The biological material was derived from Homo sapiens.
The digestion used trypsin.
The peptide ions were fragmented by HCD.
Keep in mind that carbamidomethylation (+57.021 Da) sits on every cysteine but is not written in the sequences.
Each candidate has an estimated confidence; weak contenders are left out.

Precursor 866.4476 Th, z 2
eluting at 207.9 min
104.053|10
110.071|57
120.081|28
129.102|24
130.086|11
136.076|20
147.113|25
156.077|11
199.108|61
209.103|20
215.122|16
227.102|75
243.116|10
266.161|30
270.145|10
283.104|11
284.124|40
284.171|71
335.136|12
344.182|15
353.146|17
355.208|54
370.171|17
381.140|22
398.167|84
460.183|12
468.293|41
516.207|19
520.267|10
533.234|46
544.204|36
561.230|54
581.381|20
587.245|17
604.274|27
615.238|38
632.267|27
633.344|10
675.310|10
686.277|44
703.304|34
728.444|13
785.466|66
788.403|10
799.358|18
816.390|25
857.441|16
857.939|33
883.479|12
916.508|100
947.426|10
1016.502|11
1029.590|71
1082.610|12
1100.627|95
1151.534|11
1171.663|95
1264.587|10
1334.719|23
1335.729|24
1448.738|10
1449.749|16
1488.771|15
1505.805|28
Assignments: y(1) +K 147.113, y(2) +H 284.171, y(3) +A 355.208, y(4) +L 468.293, y(5) +I 581.381, y(6) +F 728.444, y(7) +G 785.466, y(8) +M 916.508, y(9) +I 1029.590, y(10) +A 1100.627, y(11) +A 1171.663, y(12) +Y 1334.719, y(14) +GN 1505.805, b(2) +PE 227.102, b(3) +G 284.124, b(4) +N 398.167, b(5) +Y 561.230, b(6) +A 632.267, b(7) +A 703.304, b(8) +I 816.390, b(9) +M 947.426, y(1)-H2O 129.102, y(1)-NH3 130.086, y(2)-H2O 266.161, y(14)-NH3 1488.771, b(4)-NH3 381.140, b(5)-NH3 544.204, b(6)-NH3 615.238, b(7)-NH3 686.277, b(8)-NH3 799.358, a(2) 199.108, a(4) 370.171, a(5) 533.234, a(6) 604.274, a(7) 675.310, precursor-H2O 2+ 857.441, precursor-NH3 2+ 857.939, AH internal 209.103, GNY internal 335.136, imm M 104.053, imm H 110.071, imm F 120.081, imm Y 136.076, y(12) isotope 1335.729
Peptide: PEGNYAAIMGFILAHK
Est. probability: 0.99
Protein's organism: Homo sapiens; Precursor neutral mass: 1730.881 Da; Order not fixed by the main ion series: P1-E2